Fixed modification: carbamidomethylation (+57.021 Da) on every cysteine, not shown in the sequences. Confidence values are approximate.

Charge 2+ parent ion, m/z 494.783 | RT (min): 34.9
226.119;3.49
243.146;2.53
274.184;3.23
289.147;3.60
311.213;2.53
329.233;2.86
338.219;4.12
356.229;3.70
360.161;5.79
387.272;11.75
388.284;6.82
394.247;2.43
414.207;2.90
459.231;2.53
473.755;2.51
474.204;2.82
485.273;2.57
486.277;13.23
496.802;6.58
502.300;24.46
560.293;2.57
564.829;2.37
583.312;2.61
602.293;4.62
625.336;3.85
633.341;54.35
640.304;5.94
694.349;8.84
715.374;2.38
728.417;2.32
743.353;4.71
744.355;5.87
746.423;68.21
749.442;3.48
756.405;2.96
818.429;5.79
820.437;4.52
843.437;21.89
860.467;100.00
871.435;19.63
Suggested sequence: KNLMDIVR [99%]
Share of listed intensity explained: 76%; Backbone bonds with an ion: 6 of 7; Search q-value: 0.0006; Order taken from the database: V7-R8
Ions assigned: 226.12 is b2-NH3, 243.15 is b2, 274.18 is y2, 338.22 is b3-H2O, 356.23 is b3, 360.16 is internal LMD, 387.27 is y3, 459.23 is internal MDIV, 474.20 is internal NLMD, 485.27 is y4-NH3, 486.28 is p-NH3(2+), 502.30 is y4, 602.29 is b5, 633.34 is y5, 715.37 is b6, 728.42 is y6-H2O, 746.42 is y6, 843.44 is y7-NH3, 860.47 is y7

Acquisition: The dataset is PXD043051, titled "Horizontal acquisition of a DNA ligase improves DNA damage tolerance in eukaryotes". Source species: Adineta vaga. The sample: material: whole animal soluble protein extract. Protein digestion was performed with trypsin. Note that the instrument was timsTOF Pro.